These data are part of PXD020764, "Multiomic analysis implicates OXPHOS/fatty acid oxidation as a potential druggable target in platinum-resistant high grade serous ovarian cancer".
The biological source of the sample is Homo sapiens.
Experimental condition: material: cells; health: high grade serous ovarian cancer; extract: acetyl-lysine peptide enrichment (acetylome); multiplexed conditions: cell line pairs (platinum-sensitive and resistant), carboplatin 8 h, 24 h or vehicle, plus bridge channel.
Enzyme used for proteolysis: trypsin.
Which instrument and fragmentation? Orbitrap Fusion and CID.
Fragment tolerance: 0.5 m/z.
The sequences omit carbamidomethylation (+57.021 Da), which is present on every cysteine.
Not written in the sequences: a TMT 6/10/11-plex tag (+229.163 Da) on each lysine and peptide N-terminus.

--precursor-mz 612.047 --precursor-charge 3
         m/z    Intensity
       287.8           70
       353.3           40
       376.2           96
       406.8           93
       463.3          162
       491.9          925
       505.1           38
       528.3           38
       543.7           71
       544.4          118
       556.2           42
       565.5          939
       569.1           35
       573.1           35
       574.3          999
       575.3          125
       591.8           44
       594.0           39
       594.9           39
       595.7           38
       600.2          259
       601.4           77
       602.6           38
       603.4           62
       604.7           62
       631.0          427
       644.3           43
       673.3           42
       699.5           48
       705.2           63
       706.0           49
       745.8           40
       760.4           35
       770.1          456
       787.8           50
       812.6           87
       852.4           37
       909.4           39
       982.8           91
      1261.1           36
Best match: TALLAIIGFMPTK, almost certain
Mods: only the fixed ones
Formula: C81[13C]8H150N16[15N]2O20S
Theoretical neutral mass: 1833.1204 Da
Intensity explained: 70%
Backbone bonds with an ion: 7 of 12
Organism: Homo sapiens
Precursor neutral mass: 1833.119 Da
What each peak is: 287.8 y3++, 353.3 y4++, 376.2 y1, 406.8 b6++, 463.3 b7++, 491.9 b8++, 565.5 b9++, 574.3 y3, 575.3 y3 iso1, 631.0 b10++, 699.5 b5, 705.2 y4, 812.6 b6, 852.4 y5, 909.4 y6, 982.8 b8